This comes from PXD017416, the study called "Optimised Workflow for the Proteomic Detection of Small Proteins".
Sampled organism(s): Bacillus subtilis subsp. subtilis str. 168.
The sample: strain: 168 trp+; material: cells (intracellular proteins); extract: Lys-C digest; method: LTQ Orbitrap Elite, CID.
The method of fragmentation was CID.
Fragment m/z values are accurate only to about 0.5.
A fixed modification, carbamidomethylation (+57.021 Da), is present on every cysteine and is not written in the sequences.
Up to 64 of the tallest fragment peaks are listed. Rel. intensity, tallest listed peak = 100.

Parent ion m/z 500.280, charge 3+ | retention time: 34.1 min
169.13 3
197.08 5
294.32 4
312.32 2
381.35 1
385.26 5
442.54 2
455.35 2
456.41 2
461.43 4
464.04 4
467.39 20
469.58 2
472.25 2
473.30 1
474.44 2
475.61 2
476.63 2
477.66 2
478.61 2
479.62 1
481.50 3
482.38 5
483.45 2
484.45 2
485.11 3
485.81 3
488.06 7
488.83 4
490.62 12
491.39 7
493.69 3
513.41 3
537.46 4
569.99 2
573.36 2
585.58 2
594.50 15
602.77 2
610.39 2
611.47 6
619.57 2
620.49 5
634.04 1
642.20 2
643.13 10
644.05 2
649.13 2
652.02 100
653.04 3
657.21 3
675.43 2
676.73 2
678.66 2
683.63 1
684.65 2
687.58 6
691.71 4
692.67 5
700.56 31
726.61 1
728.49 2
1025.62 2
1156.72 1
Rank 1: [+26.0157]-VADNSGAREVLTIK, likely, 80%
Ion assignments: 169.13 [a2], 197.08 [b2], 464.04 [b9^2], 537.46 [y10^2], 569.99 [b11^2], 594.50 [y11^2], 611.47 [b12-18^2], 620.49 [b12^2], 643.13 [y12-18^2], 652.02 [y12^2], 687.58 [y13^2]